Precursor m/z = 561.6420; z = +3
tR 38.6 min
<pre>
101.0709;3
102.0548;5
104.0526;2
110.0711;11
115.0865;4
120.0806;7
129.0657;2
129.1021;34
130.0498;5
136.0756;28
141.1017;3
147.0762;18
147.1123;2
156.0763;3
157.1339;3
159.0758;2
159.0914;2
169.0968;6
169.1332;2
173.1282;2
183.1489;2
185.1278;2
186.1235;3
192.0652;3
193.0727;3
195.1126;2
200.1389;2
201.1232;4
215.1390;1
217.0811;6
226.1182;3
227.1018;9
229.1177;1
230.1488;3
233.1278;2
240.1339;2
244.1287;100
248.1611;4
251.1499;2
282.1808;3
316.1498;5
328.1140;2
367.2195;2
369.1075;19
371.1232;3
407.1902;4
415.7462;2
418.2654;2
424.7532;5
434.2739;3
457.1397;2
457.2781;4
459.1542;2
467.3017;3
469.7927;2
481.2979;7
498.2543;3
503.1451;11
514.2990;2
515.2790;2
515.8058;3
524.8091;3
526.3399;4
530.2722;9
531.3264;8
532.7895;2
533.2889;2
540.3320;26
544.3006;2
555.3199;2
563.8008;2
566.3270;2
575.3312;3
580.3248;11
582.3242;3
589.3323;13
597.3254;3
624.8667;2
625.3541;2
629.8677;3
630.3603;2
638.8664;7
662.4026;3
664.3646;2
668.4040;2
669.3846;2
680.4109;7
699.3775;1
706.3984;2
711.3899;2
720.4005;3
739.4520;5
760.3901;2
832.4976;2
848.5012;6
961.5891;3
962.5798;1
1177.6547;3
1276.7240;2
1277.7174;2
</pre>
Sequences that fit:
1. TKHLSLPAISEVYPQ | 0.99
Cleavages seen: 9 of 14 | Stretches of unproven order: T1-K2, H3-L6, P7-A8
What each peak is:
ion	m/z
y2	244.1287
Y immonium	136.0756
y1	147.0762
b11^2+	589.3323
H immonium	110.0711
b11-18^2+	580.3248
y2-17	227.1018
b12^2+	638.8664
b6	680.4109
b9^2+	481.2979
internal-SE	217.0811
internal-PA	169.0968
b8	848.5012
y1-17	130.0498
internal-SEV	316.1498
E immonium	102.0548
b8^2+	424.7532
y3	407.1902
internal-LS	201.1232
b10-18^2+	515.8058
b11	1177.6547
b10^2+	524.8091
internal-PA-28	141.1017
b6-18	662.4026
b9	961.5891
internal-PAISEV	597.3254
internal-LPA	282.1808
b13^2+	720.4005
b12-18^2+	629.8677
b2	230.1488
internal-AI-28	157.1339
internal-PAISE	498.2543
Q immonium	101.0709
y2-18	226.1182
b12 iso1	1277.7174
b12	1276.7240
internal-LS-28	173.1282
internal-HL	251.1499
b8-18^2+	415.7462
b12-17^2+	630.3603
b13-18^2+	711.3899
y1-18	129.0657
internal-AI	185.1278
internal-EV	229.1177

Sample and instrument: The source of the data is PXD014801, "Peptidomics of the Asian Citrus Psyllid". organism=Diaphorina citri. No protease was used to prepare these peptides. Run on Orbitrap Fusion Lumos.